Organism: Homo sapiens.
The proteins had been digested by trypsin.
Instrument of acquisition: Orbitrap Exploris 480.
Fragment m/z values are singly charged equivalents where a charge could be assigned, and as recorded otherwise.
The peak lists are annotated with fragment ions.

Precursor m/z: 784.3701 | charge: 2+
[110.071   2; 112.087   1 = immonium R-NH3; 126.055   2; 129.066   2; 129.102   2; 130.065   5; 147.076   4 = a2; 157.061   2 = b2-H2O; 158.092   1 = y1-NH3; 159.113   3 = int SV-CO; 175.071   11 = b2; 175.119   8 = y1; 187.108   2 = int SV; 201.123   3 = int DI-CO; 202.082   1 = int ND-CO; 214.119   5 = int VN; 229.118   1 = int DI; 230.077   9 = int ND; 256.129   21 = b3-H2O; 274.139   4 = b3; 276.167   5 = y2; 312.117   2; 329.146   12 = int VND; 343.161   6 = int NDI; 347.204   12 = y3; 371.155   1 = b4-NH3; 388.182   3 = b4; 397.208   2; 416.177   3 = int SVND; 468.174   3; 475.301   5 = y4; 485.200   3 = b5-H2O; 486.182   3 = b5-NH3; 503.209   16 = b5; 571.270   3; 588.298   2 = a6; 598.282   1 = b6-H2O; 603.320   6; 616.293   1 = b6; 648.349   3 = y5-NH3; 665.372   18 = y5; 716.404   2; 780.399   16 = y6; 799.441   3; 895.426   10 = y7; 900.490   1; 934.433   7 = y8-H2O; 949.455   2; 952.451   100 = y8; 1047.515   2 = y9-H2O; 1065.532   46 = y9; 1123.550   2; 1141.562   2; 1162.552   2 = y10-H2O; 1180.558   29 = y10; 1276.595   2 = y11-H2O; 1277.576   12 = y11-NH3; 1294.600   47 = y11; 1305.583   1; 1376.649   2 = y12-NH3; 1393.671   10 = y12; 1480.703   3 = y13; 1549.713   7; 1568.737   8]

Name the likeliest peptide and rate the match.
SSVNDIGDDW(+3.99)KATR (85%)

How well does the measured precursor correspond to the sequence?
The deviation from the calculated m/z of 784.3710 is -1.1 ppm.

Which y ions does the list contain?
y1, y2, y3, y4, y5, y6, y7, y8, y9, y10, y11, y12 and y13.

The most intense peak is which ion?
m/z 952.451 is y8: the last 8 residues (GDDWKATR), charge 1+.